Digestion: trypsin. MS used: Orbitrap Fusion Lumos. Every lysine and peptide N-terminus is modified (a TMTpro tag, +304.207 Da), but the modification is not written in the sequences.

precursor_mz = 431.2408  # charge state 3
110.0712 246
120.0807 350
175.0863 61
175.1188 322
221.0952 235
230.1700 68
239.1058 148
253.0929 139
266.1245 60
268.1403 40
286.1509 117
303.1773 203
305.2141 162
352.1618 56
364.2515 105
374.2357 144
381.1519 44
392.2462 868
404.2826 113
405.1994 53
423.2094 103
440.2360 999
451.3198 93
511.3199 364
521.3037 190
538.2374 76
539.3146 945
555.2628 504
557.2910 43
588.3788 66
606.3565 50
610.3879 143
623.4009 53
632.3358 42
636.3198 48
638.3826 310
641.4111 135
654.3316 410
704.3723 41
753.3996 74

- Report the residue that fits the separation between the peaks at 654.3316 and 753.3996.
  The step is 99.0680; valine (V) has residue mass 99.0684 and matches it.

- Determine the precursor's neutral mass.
  From (m/z − 1.00728) × 3 we get 1290.701 Da.

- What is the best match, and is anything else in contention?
  - SFVVDHQR (0.99)

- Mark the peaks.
  - 110.0712: H immonium
- 120.0807: F immonium
- 175.1188: y1
- 253.0929: internal-DH
- 266.1245: internal-HQ
- 286.1509: y2-NH3
- 303.1773: y2
- 305.2141: whole tag
- 352.1618: internal-VDH
- 364.2515: a1
- 381.1519: internal-DHQ
- 392.2462: b1
- 423.2094: y3-NH3
- 440.2360: y3
- 511.3199: a2
- 521.3037: b2-H2O
- 538.2374: y4-NH3
- 539.3146: b2
- 555.2628: y4
- 610.3879: a3
- 636.3198: y5-H2O
- 638.3826: b3
- 654.3316: y5
- 753.3996: y6

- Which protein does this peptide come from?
  Serine palmitoyltransferase 1 (Sptlc1, O35704), residues 322 to 329.

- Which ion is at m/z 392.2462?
  The ion observed at m/z 392.2462 is b1. It represents the first residue (S), charge 1+.

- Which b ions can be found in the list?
  b1, b2 and b3.

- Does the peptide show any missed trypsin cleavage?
  None were missed.